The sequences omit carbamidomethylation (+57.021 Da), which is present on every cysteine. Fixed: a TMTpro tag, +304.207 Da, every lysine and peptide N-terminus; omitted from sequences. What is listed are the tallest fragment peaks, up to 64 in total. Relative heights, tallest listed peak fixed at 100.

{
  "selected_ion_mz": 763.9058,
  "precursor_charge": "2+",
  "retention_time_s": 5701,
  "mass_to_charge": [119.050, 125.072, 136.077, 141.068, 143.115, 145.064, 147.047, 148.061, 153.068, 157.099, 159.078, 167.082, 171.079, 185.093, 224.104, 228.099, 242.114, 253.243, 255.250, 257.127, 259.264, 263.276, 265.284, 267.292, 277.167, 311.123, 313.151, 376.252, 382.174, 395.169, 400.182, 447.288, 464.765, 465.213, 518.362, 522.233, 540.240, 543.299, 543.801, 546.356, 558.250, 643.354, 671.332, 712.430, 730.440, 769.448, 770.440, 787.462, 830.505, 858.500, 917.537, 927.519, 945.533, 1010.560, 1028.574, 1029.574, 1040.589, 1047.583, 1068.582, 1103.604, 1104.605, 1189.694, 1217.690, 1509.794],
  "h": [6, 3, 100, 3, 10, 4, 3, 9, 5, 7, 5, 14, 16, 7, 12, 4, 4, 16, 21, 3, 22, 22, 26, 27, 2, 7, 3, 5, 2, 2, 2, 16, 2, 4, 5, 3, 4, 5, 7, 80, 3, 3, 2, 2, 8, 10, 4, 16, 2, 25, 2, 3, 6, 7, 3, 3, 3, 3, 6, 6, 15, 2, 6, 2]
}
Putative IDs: {"AAVPSGASTGIYE": 0.99}
Error: +1.4 ppm
Bond coverage: 10 of 12
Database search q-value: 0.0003
Neutral mass: 1525.797 Da
Termini: one end was not made by the enzyme
Stretches of unproven order: P4-S5, T9-G10
Fragment matches:
148.061 y1
311.123 y2
376.252 b1
447.288 b2
546.356 b3
730.440 b5
787.462 b6
858.500 b7
945.533 b8
1103.604 b10
712.430 b5-H2O
769.448 b6-H2O
927.519 b8-H2O
1028.574 b9-H2O
518.362 a3
830.505 a7
917.537 a8
159.078 internal AS
167.082 internal PS-H2O
185.093 internal PS
224.104 internal PSG-H2O
242.114 internal PSG
313.151 internal PSGA
400.182 internal PSGAS
136.077 imm Y
1029.574 b9-H2O 13C

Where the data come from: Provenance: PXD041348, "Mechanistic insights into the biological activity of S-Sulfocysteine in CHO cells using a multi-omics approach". The sample was sourced from Cricetulus griseus. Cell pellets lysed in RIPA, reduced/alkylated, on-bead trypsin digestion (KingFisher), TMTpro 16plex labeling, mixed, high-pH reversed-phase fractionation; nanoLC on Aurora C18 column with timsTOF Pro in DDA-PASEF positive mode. Digestion of the proteins employed trypsin. Mass spectrometer used: timsTOF Pro.